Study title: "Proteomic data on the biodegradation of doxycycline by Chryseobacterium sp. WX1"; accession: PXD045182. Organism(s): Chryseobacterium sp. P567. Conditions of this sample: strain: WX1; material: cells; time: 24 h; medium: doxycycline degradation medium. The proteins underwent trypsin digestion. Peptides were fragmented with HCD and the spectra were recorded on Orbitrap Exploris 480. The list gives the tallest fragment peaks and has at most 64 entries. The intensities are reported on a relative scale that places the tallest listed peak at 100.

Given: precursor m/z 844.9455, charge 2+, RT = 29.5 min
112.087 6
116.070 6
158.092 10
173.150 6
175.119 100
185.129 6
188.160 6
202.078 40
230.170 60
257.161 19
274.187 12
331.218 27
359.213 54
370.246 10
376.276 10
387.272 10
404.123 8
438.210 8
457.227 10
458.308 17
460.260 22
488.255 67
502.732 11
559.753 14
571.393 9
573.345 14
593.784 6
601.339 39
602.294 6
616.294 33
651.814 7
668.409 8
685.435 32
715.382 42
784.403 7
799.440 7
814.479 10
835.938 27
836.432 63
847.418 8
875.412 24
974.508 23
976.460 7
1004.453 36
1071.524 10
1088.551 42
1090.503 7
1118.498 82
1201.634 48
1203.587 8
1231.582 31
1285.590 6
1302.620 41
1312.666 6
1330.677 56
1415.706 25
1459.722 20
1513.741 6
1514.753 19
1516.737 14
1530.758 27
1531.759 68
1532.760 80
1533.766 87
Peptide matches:
- [TMT6plex]-EELNC[Carbamidomethyl]ENIALVR [0.99]
Modified residues: a TMT 6/10/11-plex tag on the N-terminus and carbamidomethylation on C5
Monoisotopic mass: 1687.8766 Da
Precursor error: -0.1 ppm
Intensity explained: 69%
Bonds covered: 11 of 11
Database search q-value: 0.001
Observed mass: 1687.876 Da
Identified fragments: y1 (175.119); b7 (1118.498); b2 (488.255); parent-NH3²⁺ (836.432); cleaved tag (230.170); y11 (1330.677); b1 (359.213); y10 (1201.634); b4 (715.382); y9 (1088.551); b9 (1302.620); b3 (601.339); b6 (1004.453); y6 (685.435); b8 (1231.582); a1 (331.218); parent-H2O²⁺ (835.938); b10 (1415.706); b5 (875.412); y8 (974.508); a2 (460.260); y2-NH3 (257.161); y4 (458.308); a3 (573.345); y2 (274.187); y7 (814.479); y3 (387.272); y9-NH3 (1071.524); y3-NH3 (370.246); y1-NH3 (158.092); y5 (571.393); a5 (847.418); int(NC[Carbamidomethyl]E) (404.123); a8 (1203.587); y6-NH3 (668.409); a7 (1090.503); a6 (976.460); y11-H2O (1312.666); b9-NH3 (1285.590); int(IA) (185.129); R-NH3 immonium (112.087)